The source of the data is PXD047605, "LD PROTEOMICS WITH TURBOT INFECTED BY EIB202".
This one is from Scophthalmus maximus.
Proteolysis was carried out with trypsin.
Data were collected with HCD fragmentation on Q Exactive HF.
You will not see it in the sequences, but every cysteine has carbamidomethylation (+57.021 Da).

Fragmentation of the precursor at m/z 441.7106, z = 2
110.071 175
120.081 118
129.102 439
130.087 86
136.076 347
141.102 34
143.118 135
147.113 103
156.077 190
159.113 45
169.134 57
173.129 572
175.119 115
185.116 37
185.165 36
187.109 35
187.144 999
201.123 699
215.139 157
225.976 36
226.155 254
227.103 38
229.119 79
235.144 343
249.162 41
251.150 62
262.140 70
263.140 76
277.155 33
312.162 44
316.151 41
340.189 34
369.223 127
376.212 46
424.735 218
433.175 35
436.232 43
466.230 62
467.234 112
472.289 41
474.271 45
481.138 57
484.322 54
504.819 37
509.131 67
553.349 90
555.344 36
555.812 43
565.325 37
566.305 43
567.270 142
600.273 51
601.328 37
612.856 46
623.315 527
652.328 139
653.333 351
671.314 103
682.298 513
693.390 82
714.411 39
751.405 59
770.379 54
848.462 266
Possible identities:
1. SLDMNFR - fairly high
Elemental formula: C37H59N11O12S
Cleavages seen: 4 of 6
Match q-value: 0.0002
Neutral mass: 881.407 Da
Order not shown by the fragments: S1-L2, N5-F6
Annotated peaks:
110.071 175 <none>
120.081 118 <imm. F>
129.102 439 <none>
130.087 86 <none>
136.076 347 <none>
141.102 34 <none>
143.118 135 <none>
147.113 103 <none>
156.077 190 <none>
159.113 45 <none>
169.134 57 <none>
173.129 572 <a2>
175.119 115 <y1>
185.116 37 <none>
185.165 36 <none>
187.109 35 <none>
187.144 999 <none>
201.123 699 <b2>
215.139 157 <none>
225.976 36 <none>
226.155 254 <none>
227.103 38 <none>
229.119 79 <none>
235.144 343 <none>
249.162 41 <none>
251.150 62 <none>
262.140 70 <none>
263.140 76 <none>
277.155 33 <none>
312.162 44 <none>
316.151 41 <b3>
340.189 34 <none>
369.223 127 <none>
376.212 46 <none>
424.735 218 <none>
433.175 35 <none>
436.232 43 <y3>
466.230 62 <none>
467.234 112 <none>
472.289 41 <none>
474.271 45 <none>
481.138 57 <none>
484.322 54 <none>
504.819 37 <none>
509.131 67 <none>
553.349 90 <none>
555.344 36 <none>
555.812 43 <none>
565.325 37 <none>
566.305 43 <none>
567.270 142 <y4>
600.273 51 <none>
601.328 37 <none>
612.856 46 <none>
623.315 527 <none>
652.328 139 <none>
653.333 351 <none>
671.314 103 <none>
682.298 513 <y5>
693.390 82 <none>
714.411 39 <none>
751.405 59 <none>
770.379 54 <none>
848.462 266 <none>